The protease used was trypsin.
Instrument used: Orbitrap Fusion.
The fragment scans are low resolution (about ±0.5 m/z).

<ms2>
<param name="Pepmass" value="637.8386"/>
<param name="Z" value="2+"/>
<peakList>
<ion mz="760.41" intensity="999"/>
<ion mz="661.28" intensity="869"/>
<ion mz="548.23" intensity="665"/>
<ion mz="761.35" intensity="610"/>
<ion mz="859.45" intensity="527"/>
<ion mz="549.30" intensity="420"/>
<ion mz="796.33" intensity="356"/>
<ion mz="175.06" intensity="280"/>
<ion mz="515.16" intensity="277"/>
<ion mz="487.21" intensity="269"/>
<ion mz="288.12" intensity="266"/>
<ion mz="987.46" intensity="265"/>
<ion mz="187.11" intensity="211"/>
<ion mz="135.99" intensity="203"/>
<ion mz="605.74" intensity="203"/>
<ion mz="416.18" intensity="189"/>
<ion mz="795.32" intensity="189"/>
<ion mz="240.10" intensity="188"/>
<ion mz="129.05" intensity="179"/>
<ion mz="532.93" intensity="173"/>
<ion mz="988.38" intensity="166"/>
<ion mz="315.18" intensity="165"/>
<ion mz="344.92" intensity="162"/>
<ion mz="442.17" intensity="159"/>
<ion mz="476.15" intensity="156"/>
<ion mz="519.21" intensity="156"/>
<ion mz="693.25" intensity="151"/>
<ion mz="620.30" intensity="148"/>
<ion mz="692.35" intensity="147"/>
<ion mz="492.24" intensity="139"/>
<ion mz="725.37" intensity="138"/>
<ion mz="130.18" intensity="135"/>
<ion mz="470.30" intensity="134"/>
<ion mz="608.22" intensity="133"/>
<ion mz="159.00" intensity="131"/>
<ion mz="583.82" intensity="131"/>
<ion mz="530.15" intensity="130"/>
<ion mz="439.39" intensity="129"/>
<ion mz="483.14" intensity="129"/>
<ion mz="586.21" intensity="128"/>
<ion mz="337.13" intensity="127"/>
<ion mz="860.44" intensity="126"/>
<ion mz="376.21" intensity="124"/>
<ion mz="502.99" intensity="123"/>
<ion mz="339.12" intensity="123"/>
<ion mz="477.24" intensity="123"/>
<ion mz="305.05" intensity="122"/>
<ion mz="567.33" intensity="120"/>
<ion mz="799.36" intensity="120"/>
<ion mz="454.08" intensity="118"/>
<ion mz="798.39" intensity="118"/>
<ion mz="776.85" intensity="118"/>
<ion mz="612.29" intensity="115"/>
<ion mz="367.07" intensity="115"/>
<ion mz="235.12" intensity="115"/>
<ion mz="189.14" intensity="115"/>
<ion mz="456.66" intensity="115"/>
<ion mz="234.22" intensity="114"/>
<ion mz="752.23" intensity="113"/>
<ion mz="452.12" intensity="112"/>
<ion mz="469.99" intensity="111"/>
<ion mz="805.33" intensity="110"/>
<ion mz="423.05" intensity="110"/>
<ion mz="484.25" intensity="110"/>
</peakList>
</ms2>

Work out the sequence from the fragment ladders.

The precursor appears at m/z 637.8386 with charge 2+; its neutral mass is 1273.663 Da.

y ions: C-terminus first, starting mass water plus a proton (19.018):
y1 175.06: +156.04 = R
y 376.21: +201.15 = possibly N + S
y 477.24: +101.03 = T
y 548.23: +70.99 = A
y 661.28: +113.05 = L/I
y 760.41: +99.13 = V
y 859.45: +99.04 = V
y 987.46: +128.01 = K/Q
Last y ion to whole peptide (MH+): 287.21 = possibly M + R, or T + W

Stepping through the b ions from the N-terminus, beginning from a proton (1.007):
b2 159.00: +157.99 = possibly A + S, or G + T
b3 288.12: +129.12 = E
b4 416.18: +128.06 = K/Q
b5 515.16: +98.98 = V
b 798.39: +283.23 = possibly P + W

Result: <gap 157.99>E(K/Q)VVLAT<gap 201.15>R, incomplete where a mass is shown. L stands for leucine or isoleucine, which have the same mass.

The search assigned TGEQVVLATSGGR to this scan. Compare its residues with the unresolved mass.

- TG: calculated 158.069, observed 157.99
- SGG: calculated 201.075, observed 201.15
Peptide mass: 1273.663 Da (calculated).

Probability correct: 0.99
Fragment annotation: b2 (159.00), y1 (175.06), b3 (288.12), y4 (376.21), b4 (416.18), y5 (477.24), a5 (487.21), b5 (515.16), y6 (548.23), y7 (661.28), y8 (760.41), y8 13C (761.35), b8 (798.39), y9 (859.45), y9 13C (860.44), y10 (987.46), y10 13C (988.38)